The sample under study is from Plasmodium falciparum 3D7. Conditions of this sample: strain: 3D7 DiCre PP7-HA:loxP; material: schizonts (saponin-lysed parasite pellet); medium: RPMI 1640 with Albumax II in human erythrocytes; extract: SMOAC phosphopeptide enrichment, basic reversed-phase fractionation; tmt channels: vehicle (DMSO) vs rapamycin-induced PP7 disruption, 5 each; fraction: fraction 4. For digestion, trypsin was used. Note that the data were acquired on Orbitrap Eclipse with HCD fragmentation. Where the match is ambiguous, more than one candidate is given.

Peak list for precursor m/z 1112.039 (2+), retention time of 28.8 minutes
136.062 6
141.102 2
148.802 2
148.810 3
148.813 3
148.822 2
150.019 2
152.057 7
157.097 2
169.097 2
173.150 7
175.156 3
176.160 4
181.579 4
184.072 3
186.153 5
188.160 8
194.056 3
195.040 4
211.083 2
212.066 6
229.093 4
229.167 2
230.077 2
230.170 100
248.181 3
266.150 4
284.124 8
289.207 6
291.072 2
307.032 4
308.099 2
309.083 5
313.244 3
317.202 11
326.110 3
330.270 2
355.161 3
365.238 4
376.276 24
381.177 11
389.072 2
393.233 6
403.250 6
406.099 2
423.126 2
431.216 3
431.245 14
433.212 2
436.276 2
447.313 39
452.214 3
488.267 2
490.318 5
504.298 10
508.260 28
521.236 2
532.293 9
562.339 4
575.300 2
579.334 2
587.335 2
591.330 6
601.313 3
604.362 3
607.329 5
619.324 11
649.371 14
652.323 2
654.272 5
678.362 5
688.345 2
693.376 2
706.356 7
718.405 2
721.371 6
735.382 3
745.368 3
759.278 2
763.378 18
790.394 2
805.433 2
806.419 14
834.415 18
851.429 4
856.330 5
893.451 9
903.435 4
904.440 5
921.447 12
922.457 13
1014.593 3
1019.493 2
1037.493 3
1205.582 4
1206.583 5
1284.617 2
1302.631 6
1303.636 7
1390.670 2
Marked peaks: {"y(1)": 376.276, "y(2)": 447.313, "y(3)": 562.339, "y(4)": 649.371, "y(6)": 851.429, "y(8)": 1037.493, "y(10)": 1205.582, "y(11)": 1302.631, "b(1)": 317.202, "b(2)": 431.245, "b(3)": 532.293, "b(4)": 619.324, "b(5)": 706.356, "b(6)": 763.378, "b(7)": 834.415, "b(8)": 921.447, "y(11)-18": 1284.617, "b(4)-18": 601.313, "b(5)-18": 688.345, "b(6)-18": 745.368, "b(8)-18": 903.435, "a(1)": 289.207, "a(2)": 403.250, "a(3)": 504.298, "a(4)": 591.330, "a(5)": 678.362, "a(6)": 735.382, "a(7)": 806.419, "a(8)": 893.451, "int. PPA": 266.150, "int. PAD": 284.124, "int. PADA": 355.161, "int. PPAD": 381.177, "int. PPADA": 452.214, "intact tag": 230.170, "b(8)-18+i": 904.440, "b(8)+i": 922.457, "y(10)+i": 1206.583, "y(11)+i": 1303.636}
Call: [TMT6plex]-SNTSSGASPPADASDSDAK[TMT6plex]
Posterior probability: 0.99
Modifications: a TMT 6/10/11-plex tag on the N-terminus and a TMT 6/10/11-plex tag on K19
Backbone bonds with an ion: 15 of 18
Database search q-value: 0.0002
From protein: Merozoite surface protein 1 (MSP1, Q8I0U8)
Residues: 120-138
Species: Plasmodium falciparum